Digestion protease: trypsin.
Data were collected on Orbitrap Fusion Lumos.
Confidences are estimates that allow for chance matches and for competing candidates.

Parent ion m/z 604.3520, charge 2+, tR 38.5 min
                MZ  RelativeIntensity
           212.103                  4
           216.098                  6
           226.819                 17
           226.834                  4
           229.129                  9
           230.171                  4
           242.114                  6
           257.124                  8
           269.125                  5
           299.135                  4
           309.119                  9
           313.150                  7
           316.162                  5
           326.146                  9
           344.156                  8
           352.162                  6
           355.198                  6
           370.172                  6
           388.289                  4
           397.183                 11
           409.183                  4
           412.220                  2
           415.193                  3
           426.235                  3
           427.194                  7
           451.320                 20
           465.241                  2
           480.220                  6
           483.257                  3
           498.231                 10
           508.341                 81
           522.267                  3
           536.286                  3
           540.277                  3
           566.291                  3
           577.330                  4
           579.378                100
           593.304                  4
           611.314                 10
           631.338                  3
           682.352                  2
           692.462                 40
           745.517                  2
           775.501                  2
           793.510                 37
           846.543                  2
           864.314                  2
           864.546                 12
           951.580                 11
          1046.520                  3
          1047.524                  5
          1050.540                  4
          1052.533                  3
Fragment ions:
451.320: y1 +K(tmtpro)
508.341: y2 +G
579.378: y3 +A
692.462: y4 +L
793.510: y5 +T
864.546: y6 +A
951.580: y7 +S
257.124: b4
344.156: b5 +S
415.193: b6 +A
775.501: y5-H2O
846.543: y6-H2O
326.146: b5-H2O
397.183: b6-H2O
498.231: b7-H2O
611.314: b8-H2O
682.352: b9-H2O
229.129: a4
316.162: a5
216.098: internal GAS
Peptide call: GAGASATLAGK(tmtpro)
Conf.: very high
PTMs: a TMTpro tag on K11 | Chemical formula: C45[13C]7H91N13[15N]2O17 | Error: +0.1 ppm | Matched intensity: 72% | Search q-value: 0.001 | Species: Bdellovibrio bacteriovorus | Neutral mass: 1206.689 Da